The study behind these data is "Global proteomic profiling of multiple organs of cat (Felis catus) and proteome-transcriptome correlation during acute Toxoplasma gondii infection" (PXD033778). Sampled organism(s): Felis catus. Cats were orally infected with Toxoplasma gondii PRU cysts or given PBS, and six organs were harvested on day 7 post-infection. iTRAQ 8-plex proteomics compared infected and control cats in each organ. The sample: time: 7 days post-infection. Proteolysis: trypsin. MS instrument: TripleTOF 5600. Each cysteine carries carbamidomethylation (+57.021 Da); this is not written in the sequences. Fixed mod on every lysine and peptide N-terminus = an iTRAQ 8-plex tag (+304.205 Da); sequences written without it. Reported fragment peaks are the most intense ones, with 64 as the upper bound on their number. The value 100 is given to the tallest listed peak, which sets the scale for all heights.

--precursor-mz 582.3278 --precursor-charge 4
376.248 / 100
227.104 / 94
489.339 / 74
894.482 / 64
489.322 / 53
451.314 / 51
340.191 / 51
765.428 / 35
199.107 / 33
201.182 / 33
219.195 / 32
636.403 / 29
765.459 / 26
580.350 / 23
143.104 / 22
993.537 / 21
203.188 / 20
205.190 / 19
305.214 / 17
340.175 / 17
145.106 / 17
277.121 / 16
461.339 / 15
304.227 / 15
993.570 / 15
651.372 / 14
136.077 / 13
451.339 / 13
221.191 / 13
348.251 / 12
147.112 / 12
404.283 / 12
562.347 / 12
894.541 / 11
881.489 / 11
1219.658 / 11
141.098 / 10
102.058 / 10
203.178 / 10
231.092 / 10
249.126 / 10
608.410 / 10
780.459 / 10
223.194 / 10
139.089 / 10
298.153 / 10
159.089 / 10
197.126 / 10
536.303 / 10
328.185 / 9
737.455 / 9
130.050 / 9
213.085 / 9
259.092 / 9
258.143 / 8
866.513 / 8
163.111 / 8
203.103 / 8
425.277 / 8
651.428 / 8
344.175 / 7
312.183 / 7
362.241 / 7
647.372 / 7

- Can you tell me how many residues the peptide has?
  Its length is 15 residues.

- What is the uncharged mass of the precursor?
  That works out to 2325.282 Da: (m/z − 1.00728) × 4.

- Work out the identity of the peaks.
  305.214 = intact tag; 348.251 = a1; 376.248 = b1; 451.314 = y1; 461.339 = a2; 489.339 = b2; 562.347 = y2-18; 580.350 = y2; 608.410 = a3; 636.403 = b3; 737.455 = a4; 765.459 = b4; 881.489 = y5; 894.482 = b5; 993.570 = b6; 1219.658 = b8

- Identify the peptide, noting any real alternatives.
  ALFEEVPELLTEAEK 99%